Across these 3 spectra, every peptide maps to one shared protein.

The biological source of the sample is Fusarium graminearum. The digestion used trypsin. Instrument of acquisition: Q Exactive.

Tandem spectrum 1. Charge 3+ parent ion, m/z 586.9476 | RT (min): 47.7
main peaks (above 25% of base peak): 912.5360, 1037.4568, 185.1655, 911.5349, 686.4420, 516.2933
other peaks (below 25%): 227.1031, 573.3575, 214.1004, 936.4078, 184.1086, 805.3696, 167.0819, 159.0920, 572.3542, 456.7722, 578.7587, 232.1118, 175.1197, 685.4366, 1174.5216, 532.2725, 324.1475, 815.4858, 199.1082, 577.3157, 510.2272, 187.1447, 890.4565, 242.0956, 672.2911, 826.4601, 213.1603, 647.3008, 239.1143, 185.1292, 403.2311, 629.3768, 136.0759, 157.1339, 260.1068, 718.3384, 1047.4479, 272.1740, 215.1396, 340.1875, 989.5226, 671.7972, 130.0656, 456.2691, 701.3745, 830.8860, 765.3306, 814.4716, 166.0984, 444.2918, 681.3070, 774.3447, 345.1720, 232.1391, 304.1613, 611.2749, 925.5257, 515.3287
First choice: VLWWHTMSADEVER
Certainty: secure
Annotated peaks:
m/z 1037.4568: y9
m/z 185.1655: a2
m/z 936.4078: y8
m/z 805.3696: y7
m/z 159.0920: imm. W
m/z 578.7587: y10-H2O^2
m/z 175.1197: y1
m/z 1174.5216: y10
m/z 532.2725: y4
m/z 510.2272: y9-H2O^2
m/z 672.2911: y11-NH3^2
m/z 213.1603: b2
m/z 647.3008: y5
m/z 403.2311: y3
m/z 718.3384: y6
m/z 671.7972: y11-H2O^2
m/z 765.3306: y12-NH3^2
m/z 304.1613: y2
m/z 611.2749: int WWHT
Probably mixed in: QMPELGALVGR (2+), giving y2 232.1391, b2 260.1068, y4 444.2918, y5 515.3287, y6 572.3542, y7 685.4366, y9 911.5349

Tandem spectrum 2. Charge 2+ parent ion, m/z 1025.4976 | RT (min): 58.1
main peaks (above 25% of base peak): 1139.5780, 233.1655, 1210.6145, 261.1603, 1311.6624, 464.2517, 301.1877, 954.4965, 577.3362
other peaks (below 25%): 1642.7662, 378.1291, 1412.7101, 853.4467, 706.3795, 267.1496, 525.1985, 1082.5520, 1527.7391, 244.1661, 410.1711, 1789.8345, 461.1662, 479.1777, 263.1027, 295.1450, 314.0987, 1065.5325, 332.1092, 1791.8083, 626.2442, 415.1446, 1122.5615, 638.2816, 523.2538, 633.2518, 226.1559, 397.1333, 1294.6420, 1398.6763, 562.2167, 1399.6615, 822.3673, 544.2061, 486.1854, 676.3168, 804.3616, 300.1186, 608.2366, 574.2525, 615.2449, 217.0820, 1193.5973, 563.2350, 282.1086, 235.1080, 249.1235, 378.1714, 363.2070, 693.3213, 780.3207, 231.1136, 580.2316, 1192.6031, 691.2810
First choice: IFFDDTTAGQTFELYGPK
Certainty: secure
Annotated peaks:
m/z 1139.5780: y10
m/z 233.1655: a2
m/z 1210.6145: y11
m/z 261.1603: b2
m/z 1311.6624: y12
m/z 464.2517: y4
m/z 301.1877: y3
m/z 954.4965: y8
m/z 577.3362: y5
m/z 1642.7662: y15
m/z 378.1291: int FDD
m/z 1412.7101: y13
m/z 853.4467: y7
m/z 706.3795: y6
m/z 267.1496: int FF-CO
m/z 525.1985: int FFDD
m/z 1082.5520: y9
m/z 1527.7391: y14
m/z 244.1661: y2
m/z 410.1711: int FFD
m/z 1789.8345: y16
m/z 479.1777: int FDDT
m/z 263.1027: int FD
m/z 295.1450: int FF
m/z 314.0987: int DDT-H2O
m/z 1065.5325: y9-NH3
m/z 332.1092: int DDT
m/z 638.2816: b5
m/z 523.2538: b4
m/z 226.1559: y2-H2O
m/z 1294.6420: y12-NH3
m/z 822.3673: b7-H2O
m/z 217.0820: int DT
m/z 1193.5973: y11-NH3
m/z 235.1080: int FD-CO
m/z 249.1235: int TF
m/z 231.1136: int TF-H2O
m/z 1192.6031: y11-H2O

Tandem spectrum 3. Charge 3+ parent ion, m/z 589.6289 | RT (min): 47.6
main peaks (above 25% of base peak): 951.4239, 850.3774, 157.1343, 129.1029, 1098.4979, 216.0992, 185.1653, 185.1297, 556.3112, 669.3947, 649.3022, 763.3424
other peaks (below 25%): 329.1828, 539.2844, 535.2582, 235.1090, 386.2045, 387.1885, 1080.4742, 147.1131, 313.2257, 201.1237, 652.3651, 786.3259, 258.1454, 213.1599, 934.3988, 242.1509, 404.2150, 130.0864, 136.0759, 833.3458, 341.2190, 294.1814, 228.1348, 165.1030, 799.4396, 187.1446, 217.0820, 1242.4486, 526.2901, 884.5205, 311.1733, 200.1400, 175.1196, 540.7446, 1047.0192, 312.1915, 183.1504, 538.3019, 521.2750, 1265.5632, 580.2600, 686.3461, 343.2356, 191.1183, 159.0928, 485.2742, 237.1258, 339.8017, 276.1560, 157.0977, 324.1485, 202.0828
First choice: LAGVTNLFTSNNMQEK
Certainty: secure
Annotated peaks:
m/z 951.4239: y8
m/z 850.3774: y7
m/z 157.1343: a2
m/z 129.1029: y1-H2O
m/z 1098.4979: y9
m/z 216.0992: int TN
m/z 185.1297: b2
m/z 556.3112: b6
m/z 669.3947: b7
m/z 649.3022: y5
m/z 763.3424: y6
m/z 329.1828: int TNL
m/z 539.2844: b6-NH3
m/z 535.2582: y4
m/z 386.2045: y3-H2O
m/z 387.1885: y3-NH3
m/z 1080.4742: y9-H2O
m/z 147.1131: y1
m/z 313.2257: a4
m/z 201.1237: int VT
m/z 652.3651: b7-NH3
m/z 258.1454: y2-H2O
m/z 934.3988: y8-NH3
m/z 242.1509: b3
m/z 404.2150: y3
m/z 130.0864: y1-NH3
m/z 833.3458: y7-NH3
m/z 341.2190: b4
m/z 228.1348: int NL
m/z 799.4396: b8-NH3
m/z 311.1733: int TNL-H2O
m/z 200.1400: int NL-CO
m/z 540.7446: y9-H2O^2
m/z 538.3019: b6-H2O
m/z 276.1560: y2
m/z 157.0977: int GV
m/z 202.0828: int SN

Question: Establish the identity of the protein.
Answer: Protein-lysine N-methyltransferase EFM5 (EFM5, A0A9N8RAT5, Gibberella zeae).

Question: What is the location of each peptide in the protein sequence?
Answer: LAGVTNLFTSNNMQEK (211-226), IFFDDTTAGQTFELYGPK (244-261), VLWWHTMSADEVER (300-313).

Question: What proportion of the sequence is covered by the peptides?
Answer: A total of 48 of 624 residues (8%).